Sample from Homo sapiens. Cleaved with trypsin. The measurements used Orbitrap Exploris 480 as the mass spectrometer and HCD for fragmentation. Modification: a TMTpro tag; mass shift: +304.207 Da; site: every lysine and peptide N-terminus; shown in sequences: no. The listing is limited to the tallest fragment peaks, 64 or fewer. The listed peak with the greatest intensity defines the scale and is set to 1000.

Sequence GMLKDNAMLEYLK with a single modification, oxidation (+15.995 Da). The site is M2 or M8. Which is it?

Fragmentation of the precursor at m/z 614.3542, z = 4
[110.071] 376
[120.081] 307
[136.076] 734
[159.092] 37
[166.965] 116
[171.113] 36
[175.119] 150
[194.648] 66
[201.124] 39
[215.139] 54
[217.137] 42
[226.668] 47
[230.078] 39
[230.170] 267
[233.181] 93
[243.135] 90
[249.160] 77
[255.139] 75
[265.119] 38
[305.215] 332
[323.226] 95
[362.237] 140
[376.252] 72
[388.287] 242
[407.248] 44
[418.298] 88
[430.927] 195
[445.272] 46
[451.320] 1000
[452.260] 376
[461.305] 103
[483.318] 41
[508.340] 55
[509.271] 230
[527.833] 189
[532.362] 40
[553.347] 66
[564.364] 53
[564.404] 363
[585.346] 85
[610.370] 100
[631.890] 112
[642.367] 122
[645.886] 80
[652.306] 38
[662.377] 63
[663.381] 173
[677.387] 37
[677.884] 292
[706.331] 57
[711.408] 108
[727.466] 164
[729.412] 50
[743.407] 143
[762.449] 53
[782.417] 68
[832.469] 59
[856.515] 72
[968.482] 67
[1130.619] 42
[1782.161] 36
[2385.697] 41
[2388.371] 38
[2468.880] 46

The site that agrees with b2 at 509.271, b4²⁺ at 527.833 and b7²⁺ at 677.884 is M2 and not M8. The position is M2, as in GM[Oxidation]LKDNAMLEYLK.

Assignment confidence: 99%
Assigned peaks:
immonium Y: 136.076
int LE-CO: 215.139
int DN: 230.078
int LE: 243.135
cleaved tag: 305.215
b1: 362.237
b2-CH4SO: 445.272
y1: 451.320
b2: 509.271
b4²⁺: 527.833
y2: 564.404
b5²⁺: 585.346
b6²⁺: 642.367
int KDN: 662.377
b7²⁺: 677.884
y3: 727.466
b8²⁺: 743.407
y4: 856.515